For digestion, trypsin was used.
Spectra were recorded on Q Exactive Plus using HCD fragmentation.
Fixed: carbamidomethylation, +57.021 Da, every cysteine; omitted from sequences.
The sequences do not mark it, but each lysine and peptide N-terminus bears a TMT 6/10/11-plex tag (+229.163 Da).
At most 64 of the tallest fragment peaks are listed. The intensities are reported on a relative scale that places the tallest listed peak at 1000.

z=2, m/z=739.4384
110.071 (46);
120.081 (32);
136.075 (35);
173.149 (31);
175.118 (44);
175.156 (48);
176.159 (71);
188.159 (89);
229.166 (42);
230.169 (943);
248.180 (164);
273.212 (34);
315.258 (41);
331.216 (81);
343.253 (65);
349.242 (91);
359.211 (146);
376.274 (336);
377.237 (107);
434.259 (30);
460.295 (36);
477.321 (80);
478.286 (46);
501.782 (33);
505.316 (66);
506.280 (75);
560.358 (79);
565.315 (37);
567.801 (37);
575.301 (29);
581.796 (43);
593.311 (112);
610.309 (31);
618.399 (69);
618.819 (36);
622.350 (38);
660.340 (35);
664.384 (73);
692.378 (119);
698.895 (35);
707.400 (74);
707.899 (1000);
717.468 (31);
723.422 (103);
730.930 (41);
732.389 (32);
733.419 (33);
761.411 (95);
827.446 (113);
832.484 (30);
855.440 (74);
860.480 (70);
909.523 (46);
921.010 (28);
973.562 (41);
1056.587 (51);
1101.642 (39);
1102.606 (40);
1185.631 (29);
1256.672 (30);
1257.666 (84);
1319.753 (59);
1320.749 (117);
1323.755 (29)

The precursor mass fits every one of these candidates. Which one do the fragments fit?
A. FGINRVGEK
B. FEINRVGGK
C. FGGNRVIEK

C - FGGNRVIEK. Ion matches (b and y): 7 for A, 6 for B and 11 for C.

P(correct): 90%
Interpreted peaks: 376.274 (y1), 505.316 (y2), 618.399 (y3), 717.468 (y4), 1101.642 (y8), 377.237 (b1), 434.259 (b2), 761.411 (b5), 860.480 (b6), 973.562 (b7), 1102.606 (b8), 478.286 (b7-H2O++), 349.242 (a1), 730.930 (precursor-NH3++), 120.081 (immonium F), 230.169 (cleaved tag)